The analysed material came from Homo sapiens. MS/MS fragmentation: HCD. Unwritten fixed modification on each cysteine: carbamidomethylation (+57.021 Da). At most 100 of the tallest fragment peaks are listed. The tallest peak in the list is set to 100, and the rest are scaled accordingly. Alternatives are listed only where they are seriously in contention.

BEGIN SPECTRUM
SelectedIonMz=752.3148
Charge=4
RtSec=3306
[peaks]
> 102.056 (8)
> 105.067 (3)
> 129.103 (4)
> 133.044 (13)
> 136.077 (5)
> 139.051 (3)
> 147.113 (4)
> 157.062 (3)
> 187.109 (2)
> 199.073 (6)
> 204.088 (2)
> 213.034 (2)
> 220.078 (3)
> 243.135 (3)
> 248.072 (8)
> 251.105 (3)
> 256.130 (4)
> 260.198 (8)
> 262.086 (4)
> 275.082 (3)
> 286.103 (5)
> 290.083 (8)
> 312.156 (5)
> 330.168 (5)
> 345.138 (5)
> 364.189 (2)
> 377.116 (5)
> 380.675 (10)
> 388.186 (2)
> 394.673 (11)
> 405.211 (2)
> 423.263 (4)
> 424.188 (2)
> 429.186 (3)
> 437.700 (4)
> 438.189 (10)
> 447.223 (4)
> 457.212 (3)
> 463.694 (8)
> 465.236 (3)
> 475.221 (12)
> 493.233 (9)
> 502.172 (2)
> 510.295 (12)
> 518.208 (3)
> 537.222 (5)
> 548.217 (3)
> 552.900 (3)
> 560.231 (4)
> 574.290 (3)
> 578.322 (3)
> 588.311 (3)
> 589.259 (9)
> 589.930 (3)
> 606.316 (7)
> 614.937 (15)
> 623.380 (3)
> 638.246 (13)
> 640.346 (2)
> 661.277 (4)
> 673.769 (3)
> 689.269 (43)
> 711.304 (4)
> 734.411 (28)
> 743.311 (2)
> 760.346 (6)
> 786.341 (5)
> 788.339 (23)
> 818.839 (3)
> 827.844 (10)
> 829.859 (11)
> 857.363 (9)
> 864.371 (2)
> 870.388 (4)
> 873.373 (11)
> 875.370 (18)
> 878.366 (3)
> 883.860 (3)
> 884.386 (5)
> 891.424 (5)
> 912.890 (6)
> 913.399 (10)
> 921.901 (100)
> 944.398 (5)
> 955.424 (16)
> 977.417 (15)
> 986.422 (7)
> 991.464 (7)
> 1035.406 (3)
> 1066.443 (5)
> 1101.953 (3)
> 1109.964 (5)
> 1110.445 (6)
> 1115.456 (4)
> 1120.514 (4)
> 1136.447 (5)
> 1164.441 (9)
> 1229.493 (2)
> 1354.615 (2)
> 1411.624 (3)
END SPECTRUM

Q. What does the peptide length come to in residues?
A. Its length is 28 residues.

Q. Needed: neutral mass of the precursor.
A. That works out to 3005.230 Da: (m/z − 1.00728) × 4.

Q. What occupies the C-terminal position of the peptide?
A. G, glycine.

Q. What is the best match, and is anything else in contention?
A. CREGGEVSCEPSSCGPHETCRPSGGSLG
Assignment confidence: almost certain

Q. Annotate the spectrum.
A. 574.29 -> y7; 991.46 -> y10; 1120.51 -> y11; 1354.62 -> y13; 1411.62 -> y14; 786.34 -> y15++; 829.86 -> y16++; 873.37 -> y17++; 921.90 -> y18++; 614.94 -> y18+++; 986.42 -> y19++; 1066.44 -> y20++; 711.30 -> y20+++; 1109.96 -> y21++; 560.23 -> b5; 689.27 -> b6; 345.14 -> b6++; 788.34 -> b7; 394.67 -> b7++; 875.37 -> b8; 438.19 -> b8++; 1035.41 -> b9; 518.21 -> b9++; 1164.44 -> b10; 864.37 -> y17-H2O++; 912.89 -> y18-H2O++; 913.40 -> y18-NH3++; 977.42 -> y19-H2O++; 857.36 -> b8-H2O; 429.19 -> b8-H2O++; 133.04 -> a1; 661.28 -> a6; 760.35 -> a7; 1136.45 -> a10; 187.11 -> VS internal; 220.08 -> SC-CO internal; 248.07 -> SC internal; 262.09 -> TC internal; 290.08 -> CE internal; 377.12 -> SCE internal; 102.06 -> Imm-E

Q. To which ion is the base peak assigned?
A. mz=921.901; ion=y18++; description=the last 18 residues (PSSCGPHETCRPSGGSLG), charge 2+

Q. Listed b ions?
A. b5, b6, b7, b8, b9 and b10.